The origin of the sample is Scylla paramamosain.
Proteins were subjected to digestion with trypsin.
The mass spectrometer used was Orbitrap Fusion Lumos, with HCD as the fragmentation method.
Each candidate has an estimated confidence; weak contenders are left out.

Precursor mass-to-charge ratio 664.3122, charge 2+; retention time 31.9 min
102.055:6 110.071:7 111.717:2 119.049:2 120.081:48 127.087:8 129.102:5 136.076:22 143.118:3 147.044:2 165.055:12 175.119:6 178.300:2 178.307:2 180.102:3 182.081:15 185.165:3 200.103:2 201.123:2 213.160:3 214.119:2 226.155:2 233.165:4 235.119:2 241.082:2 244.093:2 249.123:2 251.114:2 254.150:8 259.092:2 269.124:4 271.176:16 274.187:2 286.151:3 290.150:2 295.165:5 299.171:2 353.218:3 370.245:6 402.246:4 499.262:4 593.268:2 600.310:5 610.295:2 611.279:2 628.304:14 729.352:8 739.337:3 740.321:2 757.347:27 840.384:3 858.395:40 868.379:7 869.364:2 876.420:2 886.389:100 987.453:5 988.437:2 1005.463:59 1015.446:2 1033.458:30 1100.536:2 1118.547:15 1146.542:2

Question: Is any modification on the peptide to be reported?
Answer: No reportable modification.

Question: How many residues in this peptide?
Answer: The peptide is 10 residues long.

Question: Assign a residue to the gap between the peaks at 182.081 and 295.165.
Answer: The peaks are 113.084 apart, matching leucine or isoleucine (L/I) with residue mass 113.084.

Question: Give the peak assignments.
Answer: 182.081 y1, 295.165 y2, 286.151 b2, 499.262 b4, 628.304 b5, 757.347 b6, 886.389 b7, 1033.458 b8, 1146.542 b9, 269.124 b2-NH3, 610.295 b5-H2O, 611.279 b5-NH3, 739.337 b6-H2O, 740.321 b6-NH3, 868.379 b7-H2O, 869.364 b7-NH3, 1015.446 b8-H2O, 102.055 a1, 600.310 a5, 729.352 a6, 858.395 a7, 1005.463 a8, 1118.547 a9, 214.119 internal VN, 241.082 internal EE-H2O, 244.093 internal NE, 259.092 internal EE, 120.081 imm. F, 136.076 imm. Y

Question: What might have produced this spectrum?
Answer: ERVNEEEFIY
Posterior probability: 0.99

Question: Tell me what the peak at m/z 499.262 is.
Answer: m/z 499.262 is due to b4, that is, the first 4 residues (ERVN), charge 1+.

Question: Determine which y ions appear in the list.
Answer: y1 and y2.